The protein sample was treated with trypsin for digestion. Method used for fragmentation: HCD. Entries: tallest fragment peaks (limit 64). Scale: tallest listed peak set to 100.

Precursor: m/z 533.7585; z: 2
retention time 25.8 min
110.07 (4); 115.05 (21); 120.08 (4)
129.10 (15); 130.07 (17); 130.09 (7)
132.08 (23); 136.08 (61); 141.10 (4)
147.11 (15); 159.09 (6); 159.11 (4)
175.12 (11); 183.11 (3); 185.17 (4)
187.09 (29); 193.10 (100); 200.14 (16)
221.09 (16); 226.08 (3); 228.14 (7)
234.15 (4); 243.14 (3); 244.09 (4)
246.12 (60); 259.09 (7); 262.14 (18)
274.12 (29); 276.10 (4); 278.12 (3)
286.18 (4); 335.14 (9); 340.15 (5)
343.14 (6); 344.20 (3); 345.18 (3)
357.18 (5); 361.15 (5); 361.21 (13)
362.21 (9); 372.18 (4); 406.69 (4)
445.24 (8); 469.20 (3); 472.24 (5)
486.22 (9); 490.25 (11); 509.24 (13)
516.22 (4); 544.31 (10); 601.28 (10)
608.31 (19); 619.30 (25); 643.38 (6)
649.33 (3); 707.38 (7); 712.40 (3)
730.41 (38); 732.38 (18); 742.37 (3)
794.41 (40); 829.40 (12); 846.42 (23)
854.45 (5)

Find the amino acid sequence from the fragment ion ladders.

Neutral mass 1065.502 Da (precursor m/z 533.7585, 2+).

We read the y series from the C-terminus, starting from water plus a proton (19.018):
y1 147.11: +128.09 = K
y2 262.14: +115.03 = D
y3 361.21: +99.07 = V
y4 490.25: +129.04 = E
y5 619.30: +129.05 = E
y6 732.38: +113.08 = L/I
y7 846.42: +114.04 = N
Gap between the last y ion and the whole peptide (MH+): 220.09 = a gap that could be G + Y

For the b series, read from the N-terminus and start from a proton (1.007):
b2 221.09: +220.08 = a gap that could be G + Y
b3 335.14: +114.05 = N

Together the steps give [gap 220.08]NLEEVDK, with each open stretch written as its mass. Any L could be I.

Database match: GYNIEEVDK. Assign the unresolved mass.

220.08: GY, 220.085 by calculation
Peptide mass: 1065.498 Da (calculated).

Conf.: 0.99
Assignments: 129.10 y(1)-H2O; 130.09 y(1)-NH3; 136.08 Imm-Y; 147.11 y(1); 193.10 a(2); 200.14 int. NI-CO; 221.09 b(2); 228.14 int. NI; 243.14 int. IE; 259.09 int. EE; 262.14 y(2); 278.12 int. YN; 335.14 b(3); 357.18 int. NIE; 361.21 y(3); 372.18 int. IEE; 472.24 y(4)-H2O; 486.22 int. NIEE; 490.25 y(4); 601.28 y(5)-H2O; 619.30 y(5); 732.38 y(6); 829.40 y(7)-NH3; 846.42 y(7)